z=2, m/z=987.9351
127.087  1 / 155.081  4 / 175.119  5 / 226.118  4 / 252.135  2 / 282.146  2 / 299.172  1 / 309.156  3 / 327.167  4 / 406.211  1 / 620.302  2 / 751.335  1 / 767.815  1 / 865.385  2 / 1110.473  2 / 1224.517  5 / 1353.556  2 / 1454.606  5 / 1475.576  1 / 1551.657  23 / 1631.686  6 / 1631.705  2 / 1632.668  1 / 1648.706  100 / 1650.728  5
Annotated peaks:
| m/z | ion |
|---|---|
| 175.119 | y1 +R |
| 620.302 | y5 |
| 751.335 | y6 +M |
| 865.385 | y7 +N |
| 1353.556 | y11 |
| 1454.606 | y12 +T |
| 1551.657 | y13 +P |
| 1648.706 | y14 +P |
| 155.081 | b2 +GP |
| 226.118 | b3 +A |
| 327.167 | b4 +T |
| 767.815 | y13-NH3^2+ |
| 1631.686 | y14-NH3 |
| 309.156 | b4-H2O |
| 406.211 | b5-H2O |
| 127.087 | a2 |
| 299.172 | a4 |
Peptide call: GPATPPTENNMNMTQTDR
Conf.: very high, 99%
Other possibilities: n/a
Theoretical neutral mass: 1973.8571 Da
Error: -0.7 ppm
Intensity explained: 88%
Bonds covered: 10 of 17
Protein match: RNA helicase (LOC113500999, A0A7E5WAT2)
Measured neutral mass: 1973.856 Da
Order not shown by the fragments: G1-P2, E8-M11, T14-D17

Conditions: The study's record names Spodoptera frugiperda and Trichoplusia ni. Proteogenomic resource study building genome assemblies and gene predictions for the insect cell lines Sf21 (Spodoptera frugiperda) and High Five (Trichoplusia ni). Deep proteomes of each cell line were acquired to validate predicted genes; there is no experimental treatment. Digestion was done with trypsin. Processing: isotope clusters collapsed and converted to charge 1; other peaks left as measured.